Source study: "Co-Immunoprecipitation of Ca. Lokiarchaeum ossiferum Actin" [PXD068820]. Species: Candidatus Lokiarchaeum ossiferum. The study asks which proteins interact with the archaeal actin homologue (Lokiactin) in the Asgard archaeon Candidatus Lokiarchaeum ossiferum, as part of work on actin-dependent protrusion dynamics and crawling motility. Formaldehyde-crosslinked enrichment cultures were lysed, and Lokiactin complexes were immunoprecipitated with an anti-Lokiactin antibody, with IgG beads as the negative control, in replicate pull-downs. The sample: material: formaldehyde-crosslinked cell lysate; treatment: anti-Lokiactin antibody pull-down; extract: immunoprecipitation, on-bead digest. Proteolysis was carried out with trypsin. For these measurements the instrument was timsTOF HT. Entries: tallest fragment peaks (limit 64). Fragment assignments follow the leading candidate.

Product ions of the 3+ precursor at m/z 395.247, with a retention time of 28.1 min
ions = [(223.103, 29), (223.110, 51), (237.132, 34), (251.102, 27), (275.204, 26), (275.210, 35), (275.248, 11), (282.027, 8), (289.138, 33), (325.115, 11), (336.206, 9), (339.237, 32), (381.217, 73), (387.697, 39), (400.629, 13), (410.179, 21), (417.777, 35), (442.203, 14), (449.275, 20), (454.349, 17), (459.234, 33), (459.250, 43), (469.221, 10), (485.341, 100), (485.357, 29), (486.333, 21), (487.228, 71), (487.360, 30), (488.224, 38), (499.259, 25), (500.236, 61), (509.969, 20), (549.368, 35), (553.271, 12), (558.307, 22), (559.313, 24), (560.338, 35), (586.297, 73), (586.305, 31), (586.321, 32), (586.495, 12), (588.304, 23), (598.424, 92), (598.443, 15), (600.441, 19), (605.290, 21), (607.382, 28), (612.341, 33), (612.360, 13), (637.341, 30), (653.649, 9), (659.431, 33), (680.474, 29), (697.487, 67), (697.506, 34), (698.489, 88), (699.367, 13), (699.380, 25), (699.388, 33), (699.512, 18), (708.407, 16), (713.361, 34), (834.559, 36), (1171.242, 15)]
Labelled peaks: 275.210 -> y2 +KK, 485.341 -> y4 +PI, 598.424 -> y5 +I, 697.506 -> y6 +V, 834.559 -> y7 +H, 417.777 -> y7^2, 251.102 -> b2 +SY, 487.228 -> b4 +VH, 586.297 -> b5 +V, 699.380 -> b6 +I, 680.474 -> y6-17, 469.221 -> b4-18, 223.110 -> a2, 459.234 -> a4, 339.237 -> internal-PIK
Proposed sequence: SYVHVIPIKK
P(correct): 99%
Modifications: none
Calculated monoisotopic mass: 1182.7125 Da
Explained intensity: 34%
Cleavages seen: 6 of 9
Protein: Cdc6 C-terminal domain-containing protein (NEF87_004009, A0ABY6HW33)
Location: 60-69
Organism: Candidatus Lokiarchaeum